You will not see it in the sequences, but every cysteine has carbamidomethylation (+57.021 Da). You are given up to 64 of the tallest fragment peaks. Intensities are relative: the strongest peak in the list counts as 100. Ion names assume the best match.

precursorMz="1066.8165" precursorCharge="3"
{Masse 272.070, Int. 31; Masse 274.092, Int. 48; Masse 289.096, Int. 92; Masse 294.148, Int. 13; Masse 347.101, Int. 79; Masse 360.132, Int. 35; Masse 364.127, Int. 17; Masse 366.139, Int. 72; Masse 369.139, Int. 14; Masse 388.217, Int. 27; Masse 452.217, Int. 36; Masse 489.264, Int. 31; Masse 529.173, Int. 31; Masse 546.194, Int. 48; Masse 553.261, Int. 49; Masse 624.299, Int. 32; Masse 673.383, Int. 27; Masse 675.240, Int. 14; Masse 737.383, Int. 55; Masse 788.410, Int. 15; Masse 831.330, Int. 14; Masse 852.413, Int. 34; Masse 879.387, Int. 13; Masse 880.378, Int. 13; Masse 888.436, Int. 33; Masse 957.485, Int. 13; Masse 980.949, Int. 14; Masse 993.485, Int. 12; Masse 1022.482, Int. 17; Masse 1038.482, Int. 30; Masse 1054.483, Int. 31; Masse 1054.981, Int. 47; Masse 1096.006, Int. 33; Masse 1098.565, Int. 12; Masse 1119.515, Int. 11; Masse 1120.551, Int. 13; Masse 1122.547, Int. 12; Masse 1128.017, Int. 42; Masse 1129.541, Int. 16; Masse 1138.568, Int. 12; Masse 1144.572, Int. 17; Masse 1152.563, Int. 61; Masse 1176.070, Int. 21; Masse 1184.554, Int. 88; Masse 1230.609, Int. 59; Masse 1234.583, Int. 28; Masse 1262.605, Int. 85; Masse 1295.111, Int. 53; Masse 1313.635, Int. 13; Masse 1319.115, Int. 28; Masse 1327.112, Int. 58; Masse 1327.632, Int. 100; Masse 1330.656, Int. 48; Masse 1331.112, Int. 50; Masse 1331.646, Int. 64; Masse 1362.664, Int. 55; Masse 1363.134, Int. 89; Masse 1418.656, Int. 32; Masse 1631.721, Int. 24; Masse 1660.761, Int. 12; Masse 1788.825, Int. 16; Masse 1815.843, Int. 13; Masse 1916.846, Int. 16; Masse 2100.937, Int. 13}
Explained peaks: 294.148 (y2 +M[Oxidation]K); 452.217 (y4 +GT); 553.261 (y5 +T); 624.299 (y6 +A); 737.383 (y7 +L); 852.413 (y8 +D); 1038.482 (y9 +W); 1660.761 (y13); 980.949 (y16²⁺ +QGD); 1054.483 (y17²⁺ +F); 1128.017 (y18²⁺ +F); 1184.554 (y19²⁺ +L); 1262.605 (y21²⁺ +GV); 1327.112 (y22²⁺ +E); 1362.664 (y23²⁺ +A); 347.101 (b3 +GEC); 546.194 (b5 +QA); 675.240 (b6 +E); 831.330 (b8 +GV); 388.217 (y4-CH4SO); 489.264 (y5-CH4SO); 673.383 (y7-CH4SO); 788.410 (y8-CH4SO); 879.387 (y14-H2O²⁺); 1022.482 (y17-CH4SO²⁺); 1119.515 (y18-NH3²⁺); 1152.563 (y19-CH4SO²⁺); 1230.609 (y21-CH4SO²⁺); 529.173 (b5-NH3); 360.132 (internal-CQA); 1054.981 (y17²⁺+i)
Proposed peptide: GECQAEGVLFFQGDREW[Trp->Kynurenin]FWDLATGTM[Oxidation]K
Certainty: favoured
Observed mass: 3197.428 Da

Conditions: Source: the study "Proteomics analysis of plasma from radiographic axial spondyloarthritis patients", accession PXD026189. Sampled organism(s): Homo sapiens. Sample conditions: material: depleted plasma; time: baseline; treatment: none (pre-treatment); clinical group: axial spondyloarthritis, non-responder. The proteins were cleaved with trypsin. For these measurements the instrument was Q Exactive HF.